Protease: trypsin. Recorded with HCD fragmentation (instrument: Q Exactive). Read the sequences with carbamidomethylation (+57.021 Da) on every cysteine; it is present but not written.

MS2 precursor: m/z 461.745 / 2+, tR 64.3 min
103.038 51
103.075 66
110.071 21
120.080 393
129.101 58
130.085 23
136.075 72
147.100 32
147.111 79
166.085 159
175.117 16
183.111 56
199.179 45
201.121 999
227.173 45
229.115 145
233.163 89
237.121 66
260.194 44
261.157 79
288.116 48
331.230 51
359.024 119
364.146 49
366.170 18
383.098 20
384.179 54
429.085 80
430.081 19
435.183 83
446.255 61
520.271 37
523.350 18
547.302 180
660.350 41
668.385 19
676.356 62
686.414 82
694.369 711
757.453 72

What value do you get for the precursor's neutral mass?
With 1.00728 as the proton mass, (m/z − 1.00728) × 2 = 921.475 Da.

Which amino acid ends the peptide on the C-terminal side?
That is lysine (K).

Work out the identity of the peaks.
  147.11 y1+
  260.19 y2+
  331.23 y3+
  446.26 y4+
  547.30 y5+
  694.37 y6+
  229.12 b2+
  129.10 y1-H2O+
  130.09 y1-NH3+
  676.36 y6-H2O+
  201.12 a2+
  233.16 int. LF-CO
  261.16 int. LF
  288.12 int. TDA
  364.15 int. FTD
  435.18 int. FTDA
  120.08 imm F

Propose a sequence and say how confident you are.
{"DLFTDAIK": "99%"}

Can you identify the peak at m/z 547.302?
m/z 547.302, ion y5+, the last 5 residues (TDAIK), charge 1+.

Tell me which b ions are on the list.
b2.

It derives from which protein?
Putative protein FAM10A4 (ST13P4, Q8IZP2), residues 131 to 138; number of other genes with the same peptide: 2.

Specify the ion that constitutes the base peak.
The ion a2+ gives the peak at m/z 201.121; it corresponds to the first 2 residues (DL), charge 1+, minus CO.